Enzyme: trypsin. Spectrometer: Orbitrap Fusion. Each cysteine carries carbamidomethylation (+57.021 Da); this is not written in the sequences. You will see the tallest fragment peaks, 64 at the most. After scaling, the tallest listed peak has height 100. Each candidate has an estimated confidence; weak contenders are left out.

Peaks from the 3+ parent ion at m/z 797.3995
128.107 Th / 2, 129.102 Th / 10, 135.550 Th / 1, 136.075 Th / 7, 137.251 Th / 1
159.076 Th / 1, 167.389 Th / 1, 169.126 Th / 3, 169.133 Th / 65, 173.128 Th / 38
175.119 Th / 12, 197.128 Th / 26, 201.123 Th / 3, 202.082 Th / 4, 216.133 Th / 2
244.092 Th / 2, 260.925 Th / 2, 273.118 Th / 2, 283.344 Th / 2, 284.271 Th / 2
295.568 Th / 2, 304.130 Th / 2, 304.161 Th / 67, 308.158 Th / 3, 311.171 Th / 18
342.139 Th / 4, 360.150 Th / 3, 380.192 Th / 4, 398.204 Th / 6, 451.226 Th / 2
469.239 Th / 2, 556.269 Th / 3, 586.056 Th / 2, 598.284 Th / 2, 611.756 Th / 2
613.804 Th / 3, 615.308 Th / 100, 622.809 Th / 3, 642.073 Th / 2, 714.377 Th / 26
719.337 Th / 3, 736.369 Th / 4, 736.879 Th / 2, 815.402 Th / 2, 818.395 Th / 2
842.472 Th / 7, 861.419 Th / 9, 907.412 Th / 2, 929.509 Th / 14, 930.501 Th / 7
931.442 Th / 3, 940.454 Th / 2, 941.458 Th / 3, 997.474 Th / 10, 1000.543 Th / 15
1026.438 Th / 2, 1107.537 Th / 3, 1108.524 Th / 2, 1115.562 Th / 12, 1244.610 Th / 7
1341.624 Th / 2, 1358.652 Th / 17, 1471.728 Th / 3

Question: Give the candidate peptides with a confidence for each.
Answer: SIPVNSASYLNEDASKVPVDER, very high, 99%

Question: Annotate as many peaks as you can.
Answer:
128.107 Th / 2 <unknown>, 129.102 Th / 10 <unknown>, 135.550 Th / 1 <unknown>, 136.075 Th / 7 <immonium Y>, 137.251 Th / 1 <unknown>
159.076 Th / 1 <int(SA)>, 167.389 Th / 1 <unknown>, 169.126 Th / 3 <unknown>, 169.133 Th / 65 <int(PV-CO)>, 173.128 Th / 38 <a2>
175.119 Th / 12 <y1>, 197.128 Th / 26 <int(PV)>, 201.123 Th / 3 <b2>, 202.082 Th / 4 <int(NS)>, 216.133 Th / 2 <int(SK)>
244.092 Th / 2 <int(NE)>, 260.925 Th / 2 <unknown>, 273.118 Th / 2 <int(NSA)>, 283.344 Th / 2 <unknown>, 284.271 Th / 2 <unknown>
295.568 Th / 2 <unknown>, 304.130 Th / 2 <unknown>, 304.161 Th / 67 <y2>, 308.158 Th / 3 <y5++>, 311.171 Th / 18 <int(PVN)>
342.139 Th / 4 <unknown>, 360.150 Th / 3 <int(NSAS)>, 380.192 Th / 4 <unknown>, 398.204 Th / 6 <int(PVNS)>, 451.226 Th / 2 <unknown>
469.239 Th / 2 <int(PVNSA)>, 556.269 Th / 3 <int(PVNSAS)>, 586.056 Th / 2 <unknown>, 598.284 Th / 2 <y5-NH3>, 611.756 Th / 2 <unknown>
613.804 Th / 3 <y11-H2O++>, 615.308 Th / 100 <y5>, 622.809 Th / 3 <y11++>, 642.073 Th / 2 <unknown>, 714.377 Th / 26 <y6>
719.337 Th / 3 <unknown>, 736.369 Th / 4 <y13++>, 736.879 Th / 2 <unknown>, 815.402 Th / 2 <unknown>, 818.395 Th / 2 <unknown>
842.472 Th / 7 <y7>, 861.419 Th / 9 <y15++>, 907.412 Th / 2 <unknown>, 929.509 Th / 14 <y8>, 930.501 Th / 7 <unknown>
931.442 Th / 3 <y17-H2O++>, 940.454 Th / 2 <y17++>, 941.458 Th / 3 <unknown>, 997.474 Th / 10 <y18++>, 1000.543 Th / 15 <y9>
1026.438 Th / 2 <unknown>, 1107.537 Th / 3 <unknown>, 1108.524 Th / 2 <unknown>, 1115.562 Th / 12 <y10>, 1244.610 Th / 7 <y11>
1341.624 Th / 2 <y12-NH3>, 1358.652 Th / 17 <y12>, 1471.728 Th / 3 <y13>

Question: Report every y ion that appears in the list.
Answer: y1, y2, y5, y6, y7, y8, y9, y10, y11, y12, y13, y15, y17 and y18.

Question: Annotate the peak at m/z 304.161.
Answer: The signal at m/z 304.161 is annotated y2: the last 2 residues (ER), charge 1+.

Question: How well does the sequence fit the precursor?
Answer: The theoretical m/z is 797.3993, which gives an error of +0.2 ppm.